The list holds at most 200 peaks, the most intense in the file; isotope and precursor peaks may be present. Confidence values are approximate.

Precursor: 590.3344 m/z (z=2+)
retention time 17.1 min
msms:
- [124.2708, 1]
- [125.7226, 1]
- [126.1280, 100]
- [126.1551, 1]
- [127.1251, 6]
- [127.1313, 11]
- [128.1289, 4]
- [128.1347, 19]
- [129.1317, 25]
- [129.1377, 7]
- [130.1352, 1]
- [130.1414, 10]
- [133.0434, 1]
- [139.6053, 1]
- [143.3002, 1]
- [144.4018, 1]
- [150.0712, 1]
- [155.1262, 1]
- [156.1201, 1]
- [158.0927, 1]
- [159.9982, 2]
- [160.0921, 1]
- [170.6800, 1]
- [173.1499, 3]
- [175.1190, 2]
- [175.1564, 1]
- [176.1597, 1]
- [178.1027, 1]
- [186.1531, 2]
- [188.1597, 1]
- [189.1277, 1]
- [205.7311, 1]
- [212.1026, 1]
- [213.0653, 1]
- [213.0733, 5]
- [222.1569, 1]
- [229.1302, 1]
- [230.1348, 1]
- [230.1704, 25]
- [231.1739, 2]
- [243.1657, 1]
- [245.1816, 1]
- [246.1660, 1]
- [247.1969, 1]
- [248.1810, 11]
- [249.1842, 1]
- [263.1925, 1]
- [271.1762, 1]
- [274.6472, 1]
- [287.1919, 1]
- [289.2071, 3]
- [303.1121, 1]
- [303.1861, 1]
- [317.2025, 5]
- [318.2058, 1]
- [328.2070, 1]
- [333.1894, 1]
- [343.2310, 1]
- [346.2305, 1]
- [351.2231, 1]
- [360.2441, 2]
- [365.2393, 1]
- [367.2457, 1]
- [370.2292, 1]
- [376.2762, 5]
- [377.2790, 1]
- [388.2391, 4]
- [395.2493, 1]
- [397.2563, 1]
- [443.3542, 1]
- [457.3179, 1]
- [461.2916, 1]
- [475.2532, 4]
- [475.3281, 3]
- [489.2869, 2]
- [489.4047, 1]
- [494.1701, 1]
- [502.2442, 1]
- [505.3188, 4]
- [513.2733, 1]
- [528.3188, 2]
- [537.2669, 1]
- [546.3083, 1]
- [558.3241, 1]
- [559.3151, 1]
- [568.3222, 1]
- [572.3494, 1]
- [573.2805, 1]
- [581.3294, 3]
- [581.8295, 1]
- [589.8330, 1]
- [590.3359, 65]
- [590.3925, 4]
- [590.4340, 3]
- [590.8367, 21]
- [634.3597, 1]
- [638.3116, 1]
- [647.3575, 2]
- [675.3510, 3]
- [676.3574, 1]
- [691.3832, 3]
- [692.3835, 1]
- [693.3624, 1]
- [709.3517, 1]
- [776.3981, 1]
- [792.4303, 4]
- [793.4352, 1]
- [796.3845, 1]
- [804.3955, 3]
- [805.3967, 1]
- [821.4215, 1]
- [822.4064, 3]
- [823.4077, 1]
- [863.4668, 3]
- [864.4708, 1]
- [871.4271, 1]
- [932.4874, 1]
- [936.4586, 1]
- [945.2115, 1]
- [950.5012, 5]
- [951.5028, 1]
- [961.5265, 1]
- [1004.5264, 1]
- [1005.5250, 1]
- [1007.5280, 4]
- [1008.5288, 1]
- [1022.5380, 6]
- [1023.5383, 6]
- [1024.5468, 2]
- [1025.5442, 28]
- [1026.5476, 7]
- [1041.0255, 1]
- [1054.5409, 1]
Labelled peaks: 376.2762 (y1 +K[+229.1629]) | 505.3188 (y2 +E) | 634.3597 (y3 +E) | 691.3832 (y4 +G) | 792.4303 (y5 +T) | 863.4668 (y6 +A) | 317.2025 (b1 +[+229.1629]-S) | 388.2391 (b2 +A) | 489.2869 (b3 +T) | 546.3083 (b4 +G) | 675.3510 (b5 +E) | 804.3955 (b6 +E) | 370.2292 (b2-H2O) | 289.2071 (a1) | 360.2441 (a2) | 461.2916 (a3) | 647.3575 (a5) | 776.3981 (a6) | 581.3294 (parent-H2O^2) | 590.3359 (parent^2) | 230.1704 (intact tag) | 126.1280 (reporter ion) | 127.1251 (reporter ion) | 127.1313 (reporter ion) | 128.1289 (reporter ion) | 128.1347 (reporter ion) | 129.1317 (reporter ion) | 129.1377 (reporter ion) | 130.1352 (reporter ion) | 130.1414 (reporter ion) | 231.1739 (intact tag isotope) | 318.2058 (b1 isotope) | 377.2790 (y1 isotope) | 581.8295 (parent-H2O^2 isotope) | 590.8367 (parent^2 isotope) | 676.3574 (b5 isotope) | 692.3835 (y4 isotope) | 793.4352 (y5 isotope) | 805.3967 (b6 isotope) | 864.4708 (y6 isotope)
Top hit: [+229.1629]-SATGEEK[+229.1629] (secure)
PTMs: a TMT 6/10/11-plex tag on the N-terminus and a TMT 6/10/11-plex tag on K7
Explained intensity: 70%
Protein match: DUF4079 domain-containing protein (Synpcc7942_0398, Q31R89)
Protein's organism: Synechococcus elongatus
Observed mass: 1178.654 Da
Order taken from the database: none

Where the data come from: Species: Synechococcus elongatus PCC 7942 = FACHB-805. Proteolysis: trypsin.